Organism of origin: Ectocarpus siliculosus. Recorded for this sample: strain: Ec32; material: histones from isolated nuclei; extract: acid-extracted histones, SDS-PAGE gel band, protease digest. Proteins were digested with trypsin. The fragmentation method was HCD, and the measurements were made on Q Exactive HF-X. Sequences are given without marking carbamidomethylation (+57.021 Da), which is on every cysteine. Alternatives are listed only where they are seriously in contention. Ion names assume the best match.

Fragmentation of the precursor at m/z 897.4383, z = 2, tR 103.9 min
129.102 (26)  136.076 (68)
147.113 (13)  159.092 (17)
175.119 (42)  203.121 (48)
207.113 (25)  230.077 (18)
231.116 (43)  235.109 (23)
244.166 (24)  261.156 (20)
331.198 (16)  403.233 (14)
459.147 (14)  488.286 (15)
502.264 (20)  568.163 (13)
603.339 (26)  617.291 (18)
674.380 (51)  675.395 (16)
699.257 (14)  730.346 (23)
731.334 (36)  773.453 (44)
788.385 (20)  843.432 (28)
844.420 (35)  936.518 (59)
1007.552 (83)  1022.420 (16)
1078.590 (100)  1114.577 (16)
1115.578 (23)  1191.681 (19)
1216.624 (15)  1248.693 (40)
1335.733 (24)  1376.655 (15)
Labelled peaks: 175.119 [y1 +R] | 403.233 [y3 +ID] | 674.380 [y6 +ASL] | 773.453 [y7 +V] | 936.518 [y8 +Y] | 1007.552 [y9 +A] | 1078.590 [y10 +A] | 1191.681 [y11 +L] | 1248.693 [y12 +G] | 1335.733 [y13 +S] | 230.077 [b3 +DGG] | 459.147 [b5 +ND] | 699.257 [b8-NH3] | 207.113 [int AY-CO] | 235.109 [int AY] | 136.076 [Imm-Y]
Hits:
#1 DGGNDSGLAAYVASLIDR | very high, 99%
Monoisotopic mass: 1792.8592 Da
Share of listed intensity explained: 54%
Cleavages seen: 11 of 17
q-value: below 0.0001
Precursor neutral mass: 1792.862 Da